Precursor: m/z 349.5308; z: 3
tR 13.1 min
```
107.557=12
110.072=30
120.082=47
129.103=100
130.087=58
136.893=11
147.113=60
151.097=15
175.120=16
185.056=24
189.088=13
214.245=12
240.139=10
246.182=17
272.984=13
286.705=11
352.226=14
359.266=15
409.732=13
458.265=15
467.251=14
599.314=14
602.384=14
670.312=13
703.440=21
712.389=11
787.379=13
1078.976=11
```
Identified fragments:
y1-H2O: 129.103
y1: 147.113
y1-NH3: 130.087
y6: 703.440
y2: 246.182
y3: 359.266
TDKL internal: 458.265
y8^2+: 467.251
y6^2+: 352.226
y5: 602.384
y7^2+: 409.732
b6-H2O: 670.312
Putative IDs:
1. LDDTDKLVK | 99%
Modifications: none
Calculated mass: 1045.5655 Da
Mass error: +4.8 ppm
Explained intensity: 57%
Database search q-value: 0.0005
Source protein: Mitochondrial 15S rRNA processing factor CCM1 (CCM1, P48237)
Precursor neutral mass: 1045.571 Da
Order taken from the database: D5-K6

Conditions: The sample was taken from Saccharomyces cerevisiae. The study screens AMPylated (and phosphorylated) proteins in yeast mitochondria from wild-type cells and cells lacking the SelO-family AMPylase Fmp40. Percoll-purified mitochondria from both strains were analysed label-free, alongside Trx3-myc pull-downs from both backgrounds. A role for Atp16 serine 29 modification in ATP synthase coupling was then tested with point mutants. Conditions of this sample: material: mitochondria; genotype: wild type; method: Orbitrap Exploris 480, DDA positive mode. The proteins underwent trypsin digestion. Method used for fragmentation: HCD.